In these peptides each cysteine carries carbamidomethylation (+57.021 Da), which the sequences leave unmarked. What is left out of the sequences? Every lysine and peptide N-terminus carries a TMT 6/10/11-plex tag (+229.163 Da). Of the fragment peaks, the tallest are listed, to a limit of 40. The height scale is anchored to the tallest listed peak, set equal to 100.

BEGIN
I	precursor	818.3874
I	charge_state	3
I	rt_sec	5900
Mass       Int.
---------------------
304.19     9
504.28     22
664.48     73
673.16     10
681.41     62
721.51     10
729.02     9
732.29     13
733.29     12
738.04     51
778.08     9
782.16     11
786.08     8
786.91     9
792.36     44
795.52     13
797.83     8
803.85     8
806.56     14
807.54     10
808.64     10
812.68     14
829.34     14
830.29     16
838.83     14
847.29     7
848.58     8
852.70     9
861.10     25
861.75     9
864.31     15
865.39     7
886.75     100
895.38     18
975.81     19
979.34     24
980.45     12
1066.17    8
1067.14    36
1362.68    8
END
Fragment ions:
  304.19 y2
  504.28 y4
  681.41 b10^2
  729.02 b11-18^2
  738.04 b11^2
  795.52 b12^2
  803.85 y13-18^2
  829.34 b6
  830.29 b13-18^2 or b13-17^2
  838.83 b13^2
  847.29 y7-17
  864.31 y7
  865.39 y7+i
  895.38 b14^2
  975.81 b15^2
  979.34 y8
  980.45 y8+i
Proposed sequence: VENGSLCDQEIDSICSIER 90%
Molecular formula: C96[13C]4H166N27[15N]O39S2 | Monoisotopic mass: 2452.1413 Da | Mass error: -0.4 ppm | Matched intensity: 41% | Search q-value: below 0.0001 | Protein: Phosphatidylinositol 3,4,5-trisphosphate 3-phosphatase and dual-specificity protein phosphatase PTEN (Pten, O08586) | Location: 290-308 | Taxon: Mus musculus | Measured neutral mass: 2452.140 Da

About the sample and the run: Sample origin: Mus musculus. Enzyme: trypsin. Fragmentation method: CID. The fragment scans are low resolution (about ±0.5 m/z).